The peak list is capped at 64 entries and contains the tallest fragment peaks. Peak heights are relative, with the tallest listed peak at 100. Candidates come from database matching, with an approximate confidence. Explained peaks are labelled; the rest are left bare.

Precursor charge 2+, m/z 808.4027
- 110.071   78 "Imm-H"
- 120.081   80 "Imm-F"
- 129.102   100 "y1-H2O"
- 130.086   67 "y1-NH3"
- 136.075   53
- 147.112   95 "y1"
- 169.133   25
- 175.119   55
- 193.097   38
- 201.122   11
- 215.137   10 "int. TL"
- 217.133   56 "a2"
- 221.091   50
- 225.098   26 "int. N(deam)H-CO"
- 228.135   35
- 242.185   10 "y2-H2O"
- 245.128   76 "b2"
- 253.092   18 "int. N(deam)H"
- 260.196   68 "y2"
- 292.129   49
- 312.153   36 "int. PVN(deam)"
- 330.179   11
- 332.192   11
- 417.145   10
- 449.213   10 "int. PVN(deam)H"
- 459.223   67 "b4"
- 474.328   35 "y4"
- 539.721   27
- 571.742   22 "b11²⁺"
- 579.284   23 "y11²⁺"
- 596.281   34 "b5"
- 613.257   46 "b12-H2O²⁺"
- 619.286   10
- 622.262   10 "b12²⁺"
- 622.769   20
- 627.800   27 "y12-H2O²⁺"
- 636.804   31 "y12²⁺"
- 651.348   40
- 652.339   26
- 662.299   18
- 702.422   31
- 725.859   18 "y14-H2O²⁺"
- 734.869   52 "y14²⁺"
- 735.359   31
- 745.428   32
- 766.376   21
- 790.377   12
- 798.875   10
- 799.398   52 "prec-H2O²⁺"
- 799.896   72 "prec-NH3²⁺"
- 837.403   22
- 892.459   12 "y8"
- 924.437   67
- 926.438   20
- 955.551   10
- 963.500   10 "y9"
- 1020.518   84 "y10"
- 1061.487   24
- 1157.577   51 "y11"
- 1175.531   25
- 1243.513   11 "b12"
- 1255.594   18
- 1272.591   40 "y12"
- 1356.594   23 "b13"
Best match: FPVN(deam)HGASSEDTLLK (prob. 99%)
Calculated monoisotopic mass: 1614.7890 Da
Bonds covered: 11 of 14
Organism: Homo sapiens

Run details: Species of origin: Homo sapiens. Conditions of this sample: run type: fraction series; strain: HCCLM3; material: cells; health: hepatocellular carcinoma; method: Q Exactive, data-dependent LC-MS/MS. Fragmentation was carried out by HCD.